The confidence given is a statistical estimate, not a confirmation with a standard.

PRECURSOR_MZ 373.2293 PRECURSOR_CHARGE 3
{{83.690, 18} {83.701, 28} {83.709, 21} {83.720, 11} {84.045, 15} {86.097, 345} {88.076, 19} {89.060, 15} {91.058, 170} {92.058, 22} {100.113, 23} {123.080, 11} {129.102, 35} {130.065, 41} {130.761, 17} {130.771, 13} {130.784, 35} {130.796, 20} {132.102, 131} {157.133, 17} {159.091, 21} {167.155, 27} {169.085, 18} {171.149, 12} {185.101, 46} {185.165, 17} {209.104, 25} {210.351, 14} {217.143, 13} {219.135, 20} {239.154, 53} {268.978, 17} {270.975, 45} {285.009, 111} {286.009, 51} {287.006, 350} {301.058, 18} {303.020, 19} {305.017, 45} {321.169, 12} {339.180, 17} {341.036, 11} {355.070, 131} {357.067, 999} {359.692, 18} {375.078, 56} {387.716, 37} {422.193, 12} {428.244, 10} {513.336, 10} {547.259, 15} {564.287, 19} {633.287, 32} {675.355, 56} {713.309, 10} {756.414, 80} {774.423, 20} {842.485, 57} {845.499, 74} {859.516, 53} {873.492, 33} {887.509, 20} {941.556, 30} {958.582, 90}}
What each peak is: 84.045 = immonium Q-NH3, 86.097 = immonium L/I, 132.102 = y1+, 387.716 = b6++, 428.244 = b7-H2O++, 547.259 = b4+, 675.355 = b5+, 756.414 = b6-H2O+, 774.423 = b6+, 845.499 = a7+, 873.492 = b7+
Call: QRDFKVVLL 99%
Modified residues: none
Elemental formula: C52H88N14O13
Calculated monoisotopic mass: 1116.6655 Da
Precursor error: +0.5 ppm
Intensity explained: 21%
Protein match: Replication factor C subunit 3 (RFC3, P40938)
Location: 126-134
Taxon: Homo sapiens
Order not shown by the fragments: Q1-F4

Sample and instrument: The sample was taken from Homo sapiens. The sample: material: lung tumor tissue; clinical group: non-small cell lung carcinoma; extract: MHC class I immunoprecipitation (W6/32), eluted peptides. Data were acquired on peptides that had not been treated with a protease. Note that the instrument was orbitrap.